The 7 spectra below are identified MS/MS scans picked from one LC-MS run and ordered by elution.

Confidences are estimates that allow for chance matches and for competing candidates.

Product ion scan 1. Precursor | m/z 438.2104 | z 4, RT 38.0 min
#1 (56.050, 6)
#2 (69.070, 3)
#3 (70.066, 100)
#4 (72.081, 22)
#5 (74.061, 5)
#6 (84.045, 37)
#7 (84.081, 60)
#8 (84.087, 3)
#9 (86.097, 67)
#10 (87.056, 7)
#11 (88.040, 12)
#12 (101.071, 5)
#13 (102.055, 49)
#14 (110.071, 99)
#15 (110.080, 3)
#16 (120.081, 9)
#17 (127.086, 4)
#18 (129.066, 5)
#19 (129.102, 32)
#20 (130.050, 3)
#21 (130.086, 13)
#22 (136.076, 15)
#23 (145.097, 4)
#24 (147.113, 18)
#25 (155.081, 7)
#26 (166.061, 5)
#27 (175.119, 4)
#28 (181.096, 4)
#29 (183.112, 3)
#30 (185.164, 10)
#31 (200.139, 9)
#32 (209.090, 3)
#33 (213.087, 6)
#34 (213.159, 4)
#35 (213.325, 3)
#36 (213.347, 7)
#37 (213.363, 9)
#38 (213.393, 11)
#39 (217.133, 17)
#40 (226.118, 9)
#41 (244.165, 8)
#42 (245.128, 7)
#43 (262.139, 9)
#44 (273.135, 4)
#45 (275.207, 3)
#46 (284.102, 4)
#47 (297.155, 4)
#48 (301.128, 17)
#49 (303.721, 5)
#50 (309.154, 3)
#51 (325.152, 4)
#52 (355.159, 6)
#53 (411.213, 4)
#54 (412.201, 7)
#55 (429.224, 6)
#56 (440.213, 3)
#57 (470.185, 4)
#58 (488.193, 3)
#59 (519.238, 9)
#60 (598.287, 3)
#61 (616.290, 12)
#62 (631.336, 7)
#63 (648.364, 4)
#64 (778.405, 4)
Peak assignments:
P immonium: 70.066
H immonium: 110.071
L/I immonium: 86.097
K-NH3 immonium: 84.081
E immonium: 102.055
E-H2O immonium: 84.045
y1-H2O: 129.102
y1: 147.113
internal-YH: 301.128
Y immonium: 136.076
y1-NH3: 130.086
y6: 616.290
D immonium: 88.040
internal-PGA: 226.118
y5: 519.238
y2: 262.139
b3-NH3: 412.201
internal-PG: 155.081
N immonium: 87.056
internal-EPGA: 355.159
b3: 429.224
internal-PD: 213.087
internal-GA: 129.066
y1^2: 74.061
internal-GA-CO: 101.071
internal-PG-CO: 127.086
internal-PGAED: 470.185
internal-YH-CO: 273.135
b3-H2O: 411.213
y6-H2O: 598.287
internal-PDLN: 440.213
Top candidate: KYHPDLNHEPGAEDK (0.90)

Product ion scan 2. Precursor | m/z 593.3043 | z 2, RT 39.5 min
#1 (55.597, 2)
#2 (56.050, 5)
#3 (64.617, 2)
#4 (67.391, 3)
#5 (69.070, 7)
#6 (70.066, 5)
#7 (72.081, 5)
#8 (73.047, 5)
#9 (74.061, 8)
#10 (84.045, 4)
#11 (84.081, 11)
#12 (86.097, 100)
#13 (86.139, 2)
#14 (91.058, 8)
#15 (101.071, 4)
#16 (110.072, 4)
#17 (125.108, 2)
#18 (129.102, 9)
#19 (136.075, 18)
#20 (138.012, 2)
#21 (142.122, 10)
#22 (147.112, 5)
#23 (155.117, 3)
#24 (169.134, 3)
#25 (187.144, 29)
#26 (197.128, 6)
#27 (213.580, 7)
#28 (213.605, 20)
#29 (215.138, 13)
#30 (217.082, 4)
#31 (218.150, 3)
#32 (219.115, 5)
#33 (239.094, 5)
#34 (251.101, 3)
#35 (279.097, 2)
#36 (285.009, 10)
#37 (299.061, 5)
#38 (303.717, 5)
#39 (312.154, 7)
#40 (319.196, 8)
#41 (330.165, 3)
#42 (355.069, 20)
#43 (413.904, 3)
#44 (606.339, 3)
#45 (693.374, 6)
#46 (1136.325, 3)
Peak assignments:
L/I immonium: 86.097
a2: 187.144
Y immonium: 136.075
b2: 215.138
K-NH3 immonium: 84.081
y1-H2O: 129.102
T immonium: 74.061
y3: 319.196
b3-H2O: 312.154
y7: 693.374
b2-H2O: 197.128
y1: 147.112
internal-TD: 217.082
y6: 606.339
internal-YS: 251.101
y2: 218.150
b3: 330.165
internal-DY: 279.097
Top candidate: ITDYSSSITAK (0.99)

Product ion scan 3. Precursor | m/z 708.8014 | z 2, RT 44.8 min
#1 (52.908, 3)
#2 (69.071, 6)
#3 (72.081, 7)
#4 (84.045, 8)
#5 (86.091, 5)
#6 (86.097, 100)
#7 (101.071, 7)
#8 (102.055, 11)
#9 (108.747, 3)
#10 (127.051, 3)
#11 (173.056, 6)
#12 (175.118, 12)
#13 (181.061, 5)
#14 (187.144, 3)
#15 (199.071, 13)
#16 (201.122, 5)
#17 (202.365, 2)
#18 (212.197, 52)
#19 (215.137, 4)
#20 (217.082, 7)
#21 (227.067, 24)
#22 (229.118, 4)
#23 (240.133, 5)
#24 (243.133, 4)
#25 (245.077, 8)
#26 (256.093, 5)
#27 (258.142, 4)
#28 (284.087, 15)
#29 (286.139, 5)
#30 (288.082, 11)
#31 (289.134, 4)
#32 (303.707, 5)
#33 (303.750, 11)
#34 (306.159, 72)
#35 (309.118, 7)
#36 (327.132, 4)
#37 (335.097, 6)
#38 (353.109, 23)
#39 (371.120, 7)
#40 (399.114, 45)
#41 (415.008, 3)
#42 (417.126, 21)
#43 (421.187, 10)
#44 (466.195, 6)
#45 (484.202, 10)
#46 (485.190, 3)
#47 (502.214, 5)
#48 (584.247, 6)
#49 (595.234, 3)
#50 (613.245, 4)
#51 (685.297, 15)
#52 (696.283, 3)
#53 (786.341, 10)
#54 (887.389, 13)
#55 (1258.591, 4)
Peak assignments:
L/I immonium: 86.097
y2: 306.159
b4-H2O: 399.114
b2-H2O: 227.067
b4: 417.126
b3-H2O: 284.087
y5: 685.297
y7: 887.389
y1: 175.118
a1: 102.055
internal-DGD: 288.082
y3: 421.187
y6: 786.341
b2: 245.077
E-H2O immonium: 84.045
a2: 217.082
y4: 584.247
internal-DG: 173.056
internal-GDI: 286.139
internal-DI-CO: 201.122
y2-NH3: 289.134
internal-IT: 215.137
internal-DI: 229.118
b6-H2O: 613.245
internal-IT-CO: 187.144
Top candidate: EDGDITTTYDMR (0.99)

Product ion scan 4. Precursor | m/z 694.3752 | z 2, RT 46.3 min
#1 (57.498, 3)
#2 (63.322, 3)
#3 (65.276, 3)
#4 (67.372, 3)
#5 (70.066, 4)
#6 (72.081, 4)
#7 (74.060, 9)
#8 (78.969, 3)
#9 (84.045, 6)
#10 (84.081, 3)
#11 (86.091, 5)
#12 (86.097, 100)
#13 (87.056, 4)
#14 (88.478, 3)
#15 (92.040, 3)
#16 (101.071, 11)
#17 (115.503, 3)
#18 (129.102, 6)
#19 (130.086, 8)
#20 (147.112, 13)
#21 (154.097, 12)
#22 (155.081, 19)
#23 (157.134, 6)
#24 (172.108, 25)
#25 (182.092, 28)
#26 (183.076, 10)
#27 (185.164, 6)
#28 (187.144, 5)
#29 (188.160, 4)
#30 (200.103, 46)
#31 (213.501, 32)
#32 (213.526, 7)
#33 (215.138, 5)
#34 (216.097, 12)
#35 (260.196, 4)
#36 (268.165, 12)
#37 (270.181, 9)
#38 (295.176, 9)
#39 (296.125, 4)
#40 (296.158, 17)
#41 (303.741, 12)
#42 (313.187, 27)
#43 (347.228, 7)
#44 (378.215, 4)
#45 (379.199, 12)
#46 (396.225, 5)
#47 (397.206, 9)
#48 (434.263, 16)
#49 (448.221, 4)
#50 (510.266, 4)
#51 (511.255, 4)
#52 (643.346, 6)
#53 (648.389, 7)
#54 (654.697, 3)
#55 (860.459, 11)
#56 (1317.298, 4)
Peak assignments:
L/I immonium: 86.097
b2: 200.103
b2-H2O: 182.092
b3: 313.187
a2: 172.108
b3-NH3: 296.158
y4: 434.263
y1: 147.112
internal-TN: 216.097
y8: 860.459
a1: 101.071
b2-NH3: 183.076
b4-NH3: 397.206
T immonium: 74.060
b3-H2O: 295.176
y1-NH3: 130.086
y6: 648.389
y3: 347.228
Q-NH3 immonium: 84.045
y1-H2O: 129.102
internal-IT: 215.138
internal-IT-CO: 187.144
b4-H2O: 396.225
b5-NH3: 511.255
N immonium: 87.056
P immonium: 70.066
b5-H2O: 510.266
y2: 260.196
K-NH3 immonium: 84.081
Top candidate: QAITNPDTISSIK (0.99)

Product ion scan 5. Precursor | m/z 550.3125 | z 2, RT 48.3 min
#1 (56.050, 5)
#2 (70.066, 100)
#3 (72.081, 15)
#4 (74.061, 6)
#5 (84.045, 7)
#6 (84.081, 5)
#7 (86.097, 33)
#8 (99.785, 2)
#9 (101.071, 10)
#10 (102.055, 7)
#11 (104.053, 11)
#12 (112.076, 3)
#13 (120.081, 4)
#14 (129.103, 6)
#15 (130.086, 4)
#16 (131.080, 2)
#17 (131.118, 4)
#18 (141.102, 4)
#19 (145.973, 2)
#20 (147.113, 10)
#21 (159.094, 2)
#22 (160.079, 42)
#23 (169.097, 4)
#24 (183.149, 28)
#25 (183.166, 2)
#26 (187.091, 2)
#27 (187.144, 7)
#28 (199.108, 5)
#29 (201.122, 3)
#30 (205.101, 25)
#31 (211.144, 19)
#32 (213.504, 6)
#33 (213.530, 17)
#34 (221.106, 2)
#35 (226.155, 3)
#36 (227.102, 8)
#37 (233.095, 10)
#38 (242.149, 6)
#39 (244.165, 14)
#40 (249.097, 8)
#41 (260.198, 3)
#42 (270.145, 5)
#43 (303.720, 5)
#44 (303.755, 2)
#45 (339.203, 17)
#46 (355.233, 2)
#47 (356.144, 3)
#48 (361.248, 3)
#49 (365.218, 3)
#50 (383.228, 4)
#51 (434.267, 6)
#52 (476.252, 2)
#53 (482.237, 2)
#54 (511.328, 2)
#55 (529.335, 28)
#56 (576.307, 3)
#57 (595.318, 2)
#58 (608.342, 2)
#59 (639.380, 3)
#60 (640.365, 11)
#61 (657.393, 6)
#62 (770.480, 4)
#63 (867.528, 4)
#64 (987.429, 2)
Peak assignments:
P immonium: 70.066
L/I immonium: 86.097
internal-PL-CO: 183.149
y5: 529.335
a2: 205.101
internal-PL: 211.144
internal-PLQ: 339.203
M immonium: 104.053
y6-NH3: 640.365
Q immonium: 101.071
y1: 147.113
b2: 233.095
Q-NH3 immonium: 84.045
y6: 657.393
internal-LQ: 242.149
y1-H2O: 129.103
T immonium: 74.061
y8^2: 434.267
internal-TP: 199.108
K-NH3 immonium: 84.081
internal-PAT: 270.145
internal-PA-CO: 141.102
y8: 867.528
internal-PA: 169.097
y7: 770.480
y1-NH3: 130.086
internal-PATL: 383.228
y6-H2O: 639.380
y2: 260.198
y3: 361.248
internal-PLQPAT: 608.342
y5-H2O: 511.328
Top candidate: MTPLQPATLK (0.99)

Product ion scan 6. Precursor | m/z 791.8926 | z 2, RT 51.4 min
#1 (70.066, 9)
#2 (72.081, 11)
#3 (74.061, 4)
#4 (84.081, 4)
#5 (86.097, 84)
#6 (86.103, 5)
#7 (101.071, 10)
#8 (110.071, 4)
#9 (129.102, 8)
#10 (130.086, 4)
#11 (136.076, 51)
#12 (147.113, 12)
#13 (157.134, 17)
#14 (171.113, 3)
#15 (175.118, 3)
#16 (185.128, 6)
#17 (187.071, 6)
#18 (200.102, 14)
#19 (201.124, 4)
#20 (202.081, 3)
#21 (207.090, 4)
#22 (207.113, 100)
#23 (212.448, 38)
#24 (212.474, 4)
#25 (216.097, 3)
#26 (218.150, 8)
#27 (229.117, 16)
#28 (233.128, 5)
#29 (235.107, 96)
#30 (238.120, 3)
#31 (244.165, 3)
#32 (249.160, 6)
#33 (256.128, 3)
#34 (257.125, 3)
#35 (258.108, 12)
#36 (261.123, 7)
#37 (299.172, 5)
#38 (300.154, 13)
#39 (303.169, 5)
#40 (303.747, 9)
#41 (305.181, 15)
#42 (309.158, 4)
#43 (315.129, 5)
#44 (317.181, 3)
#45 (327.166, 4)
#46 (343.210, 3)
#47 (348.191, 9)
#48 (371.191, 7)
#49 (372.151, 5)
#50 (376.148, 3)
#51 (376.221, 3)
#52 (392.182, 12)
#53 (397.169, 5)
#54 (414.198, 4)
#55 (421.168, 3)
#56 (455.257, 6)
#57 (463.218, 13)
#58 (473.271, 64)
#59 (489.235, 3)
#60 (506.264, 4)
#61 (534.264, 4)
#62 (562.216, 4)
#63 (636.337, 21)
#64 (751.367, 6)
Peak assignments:
a2: 207.113
b2: 235.107
L/I immonium: 86.097
y5: 473.271
Y immonium: 136.076
y6: 636.337
internal-LD: 229.117
y3: 305.181
internal-AQ: 200.102
b4: 463.218
internal-LDA: 300.154
internal-YLD: 392.182
y1: 147.113
Q immonium: 101.071
b3: 348.191
P immonium: 70.066
y2: 218.150
y1-H2O: 129.102
internal-YP: 261.123
internal-DA: 187.071
y5-H2O: 455.257
y7: 751.367
internal-DAQ: 315.129
internal-QGI: 299.172
internal-DAQG: 372.151
internal-YP-CO: 233.128
a5: 506.264
b5: 534.264
internal-PASA: 327.166
K-NH3 immonium: 84.081
y2-NH3: 201.124
internal-QGID: 414.198
y1-NH3: 130.086
internal-PAS: 256.128
y4: 376.221
internal-DYP: 376.148
internal-GI: 171.113
internal-PAS-H2O: 238.120
internal-IDYP: 489.235
internal-AQG: 257.125
Top candidate: AYLDAQGIDYPASAK (0.99)

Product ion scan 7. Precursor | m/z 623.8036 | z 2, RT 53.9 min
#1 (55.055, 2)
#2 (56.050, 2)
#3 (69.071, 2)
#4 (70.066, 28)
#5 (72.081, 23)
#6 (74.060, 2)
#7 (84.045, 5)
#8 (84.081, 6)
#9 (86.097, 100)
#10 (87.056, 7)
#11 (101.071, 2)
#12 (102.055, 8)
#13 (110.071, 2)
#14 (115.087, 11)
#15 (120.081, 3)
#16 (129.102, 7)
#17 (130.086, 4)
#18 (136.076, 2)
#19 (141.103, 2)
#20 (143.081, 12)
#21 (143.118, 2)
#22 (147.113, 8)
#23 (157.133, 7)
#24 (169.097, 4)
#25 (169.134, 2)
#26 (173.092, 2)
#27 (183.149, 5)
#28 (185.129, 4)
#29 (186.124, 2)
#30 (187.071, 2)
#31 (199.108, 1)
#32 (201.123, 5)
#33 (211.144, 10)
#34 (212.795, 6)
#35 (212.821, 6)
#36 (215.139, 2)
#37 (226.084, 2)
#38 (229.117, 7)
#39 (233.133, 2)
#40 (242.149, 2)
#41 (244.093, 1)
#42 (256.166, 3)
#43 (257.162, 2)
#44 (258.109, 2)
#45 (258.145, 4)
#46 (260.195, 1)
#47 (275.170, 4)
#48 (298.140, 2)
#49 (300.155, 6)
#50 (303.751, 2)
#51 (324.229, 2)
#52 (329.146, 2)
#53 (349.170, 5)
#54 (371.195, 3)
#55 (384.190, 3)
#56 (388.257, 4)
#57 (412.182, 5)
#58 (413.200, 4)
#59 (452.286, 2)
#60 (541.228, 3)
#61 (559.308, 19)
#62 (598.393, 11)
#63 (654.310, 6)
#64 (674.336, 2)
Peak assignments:
L/I immonium: 86.097
P immonium: 70.066
y5: 559.308
b2: 143.081
a2: 115.087
internal-PL: 211.144
y1: 147.113
internal-AI-CO: 157.133
internal-ID: 229.117
y1-H2O: 129.102
K-NH3 immonium: 84.081
internal-AID: 300.155
y3: 349.170
internal-LS: 201.123
internal-PL-CO: 183.149
internal-DPLS: 413.200
internal-AI: 185.129
y1-NH3: 130.086
b4: 371.195
b3: 256.166
y6: 674.336
internal-DA: 187.071
Top candidate: AAIDAMDPLSDK (0.99)

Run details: Species: Fructobacillus tropaeoli. Cell-free extract separated by SEC (Superdex 200) with ICP-MS detection of Se; main peak collected, reduced (DTT), alkylated (iodoacetamide), trypsin digested on filter; nanoLC C18 90 min gradient, Q Exactive HF MS/MS. Sample conditions: strain: CRL 2034; material: cell-free extract; medium: MRSf; time: 24 h growth; extract: size-exclusion chromatography selenium peak fraction, trypsin digest. Enzyme: trypsin. The instrument was Q Exactive HF, and the fragmentation method was HCD.